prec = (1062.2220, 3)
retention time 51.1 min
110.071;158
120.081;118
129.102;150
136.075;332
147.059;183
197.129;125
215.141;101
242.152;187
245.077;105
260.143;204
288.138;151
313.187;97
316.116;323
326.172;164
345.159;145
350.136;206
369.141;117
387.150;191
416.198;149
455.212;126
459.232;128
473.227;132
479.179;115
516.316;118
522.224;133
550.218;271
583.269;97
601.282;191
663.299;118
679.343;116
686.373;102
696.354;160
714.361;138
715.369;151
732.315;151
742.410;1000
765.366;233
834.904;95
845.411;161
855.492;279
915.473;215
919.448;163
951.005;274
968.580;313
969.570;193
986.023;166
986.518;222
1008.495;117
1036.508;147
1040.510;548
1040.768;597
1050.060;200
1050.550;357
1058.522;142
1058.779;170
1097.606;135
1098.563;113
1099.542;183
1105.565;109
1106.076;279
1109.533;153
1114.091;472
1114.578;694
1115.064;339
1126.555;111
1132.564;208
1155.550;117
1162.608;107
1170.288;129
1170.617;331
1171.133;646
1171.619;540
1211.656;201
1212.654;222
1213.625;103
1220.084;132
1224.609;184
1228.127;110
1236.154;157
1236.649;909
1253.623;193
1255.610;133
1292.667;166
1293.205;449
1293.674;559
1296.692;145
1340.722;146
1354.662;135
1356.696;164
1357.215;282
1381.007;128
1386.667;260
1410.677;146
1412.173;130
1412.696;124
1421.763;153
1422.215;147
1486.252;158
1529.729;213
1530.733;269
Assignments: 742.410 -> y(6), 1114.091 -> y(19) 2+, 1170.617 -> y(20) 2+, 968.580 -> y(8), 855.492 -> y(7), 1106.076 -> y(19)-NH3 2+ M+1, 986.518 -> y(17) 2+ M+1, 1212.654 -> y(10) M+1, 1211.656 -> y(10), 1050.060 -> y(18) 2+, 601.282 -> b(5), 387.150 -> internal EEQ, 986.023 -> y(17) 2+, 1292.667 -> y(22) 2+, 326.172 -> b(3)-H2O, 1356.696 -> b(12), 845.411 -> b(7), 696.354 -> b(6)-H2O, 1236.154 -> y(21) 2+, 714.361 -> b(6), 1097.606 -> y(9), 473.227 -> b(4), 455.212 -> b(4)-H2O, 197.129 -> b(2)-H2O, 1412.696 -> y(24)-NH3 2+, 516.316 -> y(4), 120.081 -> immonium F, 369.141 -> internal EEQ-H2O, 1105.565 -> y(19)-NH3 2+, 1213.625 -> b(21)-NH3 2+, 686.373 -> a(6), 215.141 -> b(2), 583.269 -> b(5)-H2O
Suggested sequence: LTEEQLMIQQAARDFAQNELLPEVIER, probability 99%
Explained intensity: 31% | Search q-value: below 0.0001 | Protein: Cyclohex-1-ene-1-carbonyl-CoA dehydrogenase (Celly_2036, F0RDU7) | Taxon: Cellulophaga lytica | Order not shown by the fragments: L1-T2, R13-Q17, P22-E23, V24-R27

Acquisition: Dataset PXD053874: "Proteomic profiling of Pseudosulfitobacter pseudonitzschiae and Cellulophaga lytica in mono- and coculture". Species listed for the study: Cellulophaga lytica and Pseudosulfitobacter pseudonitzschiae. Sample details: material: cells from agar colonies; medium: RMAR agar (1.2% agar). For digestion, trypsin was used. Acquisition details: instrument Orbitrap Exploris 480, fragmentation HCD.